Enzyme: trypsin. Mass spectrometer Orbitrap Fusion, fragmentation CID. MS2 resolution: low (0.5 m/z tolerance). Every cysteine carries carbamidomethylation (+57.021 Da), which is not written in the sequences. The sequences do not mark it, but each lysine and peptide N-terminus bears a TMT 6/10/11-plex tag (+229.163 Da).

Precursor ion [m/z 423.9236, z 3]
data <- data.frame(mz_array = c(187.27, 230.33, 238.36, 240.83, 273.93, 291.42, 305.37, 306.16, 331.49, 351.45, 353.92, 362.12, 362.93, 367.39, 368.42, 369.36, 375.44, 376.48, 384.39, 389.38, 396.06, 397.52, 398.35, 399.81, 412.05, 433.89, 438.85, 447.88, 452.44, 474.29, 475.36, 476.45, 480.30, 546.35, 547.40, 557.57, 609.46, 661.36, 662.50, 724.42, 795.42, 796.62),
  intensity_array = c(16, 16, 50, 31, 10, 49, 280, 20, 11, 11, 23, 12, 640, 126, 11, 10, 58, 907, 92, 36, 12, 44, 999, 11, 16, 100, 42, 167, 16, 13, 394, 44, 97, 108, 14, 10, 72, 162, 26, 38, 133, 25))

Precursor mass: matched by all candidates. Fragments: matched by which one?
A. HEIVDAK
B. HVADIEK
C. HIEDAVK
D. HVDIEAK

C
Matched b and y ions stand at 9 for A, 4 for B, 19 for C and 6 for D.

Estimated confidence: very strong
Marked peaks: 238.36 [y2^2], 240.83 [b2^2], 305.37 [b3^2], 353.92 [b4-18^2], 362.93 [b4^2], 367.39 [b1], 368.42 [b1 13C], 376.48 [y1], 389.38 [b5-18^2], 398.35 [b5^2], 438.85 [b6-18^2], 447.88 [b6^2], 475.36 [y2], 476.45 [y2 13C], 480.30 [b2], 546.35 [y3], 547.40 [y3 13C], 609.46 [b3], 661.36 [y4], 662.50 [y4 13C], 724.42 [b4], 795.42 [b5]